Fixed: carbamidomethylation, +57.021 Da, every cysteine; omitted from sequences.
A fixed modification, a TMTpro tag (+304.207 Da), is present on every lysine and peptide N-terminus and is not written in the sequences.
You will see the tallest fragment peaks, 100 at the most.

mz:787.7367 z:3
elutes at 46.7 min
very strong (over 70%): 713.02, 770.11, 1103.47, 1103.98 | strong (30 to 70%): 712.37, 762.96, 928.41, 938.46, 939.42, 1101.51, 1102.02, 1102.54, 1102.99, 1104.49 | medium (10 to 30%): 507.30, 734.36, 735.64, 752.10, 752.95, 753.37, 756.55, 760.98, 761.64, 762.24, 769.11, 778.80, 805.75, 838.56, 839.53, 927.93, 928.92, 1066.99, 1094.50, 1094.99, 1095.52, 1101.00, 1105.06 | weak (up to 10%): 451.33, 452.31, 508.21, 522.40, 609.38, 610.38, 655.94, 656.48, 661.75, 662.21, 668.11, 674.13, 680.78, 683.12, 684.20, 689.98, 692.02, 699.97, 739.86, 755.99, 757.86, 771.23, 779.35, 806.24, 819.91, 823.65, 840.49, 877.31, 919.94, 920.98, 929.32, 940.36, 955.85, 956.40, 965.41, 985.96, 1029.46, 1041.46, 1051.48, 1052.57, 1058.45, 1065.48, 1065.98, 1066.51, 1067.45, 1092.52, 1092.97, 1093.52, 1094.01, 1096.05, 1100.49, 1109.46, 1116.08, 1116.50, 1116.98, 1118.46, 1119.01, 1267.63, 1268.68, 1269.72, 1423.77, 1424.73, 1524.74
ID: SDGCVDIGGRSDTQSAK
Conf.: secure, 99%
Formula: C83[13C]14H163N25[15N]4O36S; Calculated monoisotopic mass: 2360.1887 Da; Intensity explained: 32%; Cleavages seen: 8 of 16; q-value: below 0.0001; Protein: Xaa-Pro dipeptidyl-peptidase C-terminal domain-containing protein (KY5_7108, A0A291QKT7); Protein positions: 160-176; Taxon: Streptomyces formicae; Order taken from the database: S1-D2, G3-V5, G8-D12, T13-Q14
Matched peaks:
y1	451.33
y1 isotope	452.31
b2	507.30
b2 isotope	508.21
y2	522.40
y3	609.38
y3 isotope	610.38
y10 2+	655.94
y11 2+	712.37
b12-H2O 2+	753.37
y12-H2O 2+	760.98
b12 2+	762.24
y12 2+	770.11
y5	838.56
y5 isotope	839.53
y15 2+	928.41
b6	938.46
b6 isotope	939.42
b7	1051.48
b7 isotope	1052.57
y11	1423.77
y11 isotope	1424.73

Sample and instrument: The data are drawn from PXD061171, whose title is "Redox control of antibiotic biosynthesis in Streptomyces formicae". The sample under study is from Streptomyces formicae. Sample conditions: material: whole-cell biomass; medium: SFM agar; time: 5 days growth. The enzyme used for digestion was trypsin. Tandem mass spectra were obtained on Orbitrap Eclipse by means of CID fragmentation. Fragments were measured at unit resolution, so match them within 0.5 m/z.